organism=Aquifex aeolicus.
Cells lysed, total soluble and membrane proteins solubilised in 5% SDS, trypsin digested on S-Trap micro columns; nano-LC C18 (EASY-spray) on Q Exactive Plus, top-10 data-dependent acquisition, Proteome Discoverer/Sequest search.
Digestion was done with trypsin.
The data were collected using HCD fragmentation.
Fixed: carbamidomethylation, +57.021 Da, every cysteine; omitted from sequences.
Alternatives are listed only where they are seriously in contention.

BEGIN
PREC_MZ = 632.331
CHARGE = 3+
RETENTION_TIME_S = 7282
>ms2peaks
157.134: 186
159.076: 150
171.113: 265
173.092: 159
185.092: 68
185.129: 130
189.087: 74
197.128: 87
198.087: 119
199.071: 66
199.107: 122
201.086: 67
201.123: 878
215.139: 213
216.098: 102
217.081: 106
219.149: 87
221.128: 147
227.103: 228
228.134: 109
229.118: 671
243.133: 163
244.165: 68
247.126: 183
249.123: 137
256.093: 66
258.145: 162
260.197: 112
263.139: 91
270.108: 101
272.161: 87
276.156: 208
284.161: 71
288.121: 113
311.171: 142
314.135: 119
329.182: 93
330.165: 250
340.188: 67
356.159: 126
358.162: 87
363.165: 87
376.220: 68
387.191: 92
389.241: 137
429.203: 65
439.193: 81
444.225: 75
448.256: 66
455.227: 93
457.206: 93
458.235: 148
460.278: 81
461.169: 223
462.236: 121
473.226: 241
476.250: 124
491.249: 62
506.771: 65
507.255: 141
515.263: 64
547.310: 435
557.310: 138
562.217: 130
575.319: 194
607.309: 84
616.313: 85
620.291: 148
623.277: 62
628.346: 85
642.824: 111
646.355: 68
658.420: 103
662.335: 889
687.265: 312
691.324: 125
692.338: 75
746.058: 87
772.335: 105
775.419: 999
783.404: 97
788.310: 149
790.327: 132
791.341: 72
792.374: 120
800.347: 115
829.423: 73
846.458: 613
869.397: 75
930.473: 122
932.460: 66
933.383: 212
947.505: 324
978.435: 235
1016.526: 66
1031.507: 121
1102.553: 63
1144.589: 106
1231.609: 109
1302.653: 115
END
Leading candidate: LGGTFVASGGTTALDSAIEK, probability 0.99
Mods: none | Intensity explained: 41% | From protein: Ferredoxin oxidoreductase gamma subunit (forG2, O67231) | Position in protein: 172-191 | Species: Aquifex aeolicus | Observed mass: 1893.971 Da | Specificity: one end was not made by the enzyme | Residues the ladder does not order: L1-G2, S8-T11, E19-K20
Labelled peaks:
- 775.419: y7
- 662.335: y6
- 846.458: y8
- 547.310: y5
- 947.505: y9
- 171.113: b2
- 276.156: y2
- 575.319: b6
- 258.145: y2-H2O
- 458.235: b5-H2O
- 311.171: b4-H2O
- 557.310: b6-H2O
- 389.241: y3
- 476.250: b5
- 930.473: b11-H2O
- 1031.507: b12-H2O
- 198.087: int GGT-H2O
- 1302.653: y14-H2O
- 228.134: b3
- 1231.609: y13-H2O
- 1144.589: y12-H2O
- 216.098: int GGT
- 329.182: b4
- 272.161: int SAI
- 363.165: int GGTF
- 628.346: b7-H2O
- 616.313: y13-H2O^2
- 460.278: y4
- 829.423: b10-H2O
- 646.355: b7
- 448.256: a5
- 1102.553: b13-H2O